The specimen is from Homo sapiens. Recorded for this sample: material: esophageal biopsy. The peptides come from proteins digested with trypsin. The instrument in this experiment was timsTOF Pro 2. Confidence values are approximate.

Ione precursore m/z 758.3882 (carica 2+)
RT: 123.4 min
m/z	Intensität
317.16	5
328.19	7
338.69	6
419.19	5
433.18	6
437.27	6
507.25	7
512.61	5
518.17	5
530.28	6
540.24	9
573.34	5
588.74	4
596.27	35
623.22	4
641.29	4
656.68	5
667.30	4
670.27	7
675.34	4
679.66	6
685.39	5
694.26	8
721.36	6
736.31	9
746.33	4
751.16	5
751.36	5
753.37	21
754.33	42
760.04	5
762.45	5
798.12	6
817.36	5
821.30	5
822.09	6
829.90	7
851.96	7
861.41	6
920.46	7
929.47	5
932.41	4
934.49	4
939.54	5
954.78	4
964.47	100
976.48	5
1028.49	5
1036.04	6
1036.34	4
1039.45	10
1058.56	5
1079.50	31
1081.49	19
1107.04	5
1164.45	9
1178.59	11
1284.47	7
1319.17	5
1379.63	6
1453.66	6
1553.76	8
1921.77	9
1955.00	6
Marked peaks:
y5	667.30
y6	754.33
y8	964.47
y9	1079.50
b4	437.27
b7	762.45
internal IVD	328.19
Putative IDs:
1. (-17.03)-QIIVDPLSFSEER [0.90]
Modifications: cyclisation to pyroglutamate on the N-terminus | Error: +0.1 ppm | Bonds covered: 4 of 12 | Precursor neutral mass: 1514.762 Da | Order taken from the database: Q1-V4, P6-L7, F9-R13